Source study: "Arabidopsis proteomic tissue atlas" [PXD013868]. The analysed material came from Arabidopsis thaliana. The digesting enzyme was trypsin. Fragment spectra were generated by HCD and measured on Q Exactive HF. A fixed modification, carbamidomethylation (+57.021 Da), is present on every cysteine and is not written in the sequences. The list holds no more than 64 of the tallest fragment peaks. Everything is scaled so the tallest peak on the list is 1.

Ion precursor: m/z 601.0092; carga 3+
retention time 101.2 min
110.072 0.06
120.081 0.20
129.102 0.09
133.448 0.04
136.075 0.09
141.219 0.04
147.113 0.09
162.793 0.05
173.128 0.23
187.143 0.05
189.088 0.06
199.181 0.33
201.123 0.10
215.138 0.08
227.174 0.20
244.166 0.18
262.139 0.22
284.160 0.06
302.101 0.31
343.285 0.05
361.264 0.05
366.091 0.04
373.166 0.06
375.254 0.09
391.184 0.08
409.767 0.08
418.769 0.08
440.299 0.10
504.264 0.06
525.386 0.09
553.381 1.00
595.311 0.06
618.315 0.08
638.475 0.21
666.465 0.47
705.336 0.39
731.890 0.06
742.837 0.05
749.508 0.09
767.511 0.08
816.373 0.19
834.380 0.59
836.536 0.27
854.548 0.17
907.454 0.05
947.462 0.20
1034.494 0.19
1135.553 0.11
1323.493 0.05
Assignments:
  147.113 y1
  262.139 y2
  391.184 y3
  504.264 y4
  618.315 y5
  705.336 y6
  834.380 y7
  947.462 y8
  1034.494 y9
  1135.553 y10
  440.299 b4
  553.381 b5
  666.465 b6
  767.511 b7
  854.548 b8
  129.102 y1-H2O
  373.166 y3-H2O
  816.373 y7-H2O
  749.508 b7-H2O
  375.254 b7-H2O++
  836.536 b8-H2O
  418.769 b8-H2O++
  525.386 a5
  638.475 a6
  173.128 int SL-CO
  187.143 int IT-CO
  189.088 int TS
  199.181 int IL-CO
  201.123 int SL
  215.138 int IT
  227.174 int IL
Possible sequences:
* RILGLITSLESNLEDK, 50%
* RLLGLITSLESNLEDK, 50%
I/L variants: identical fragment masses.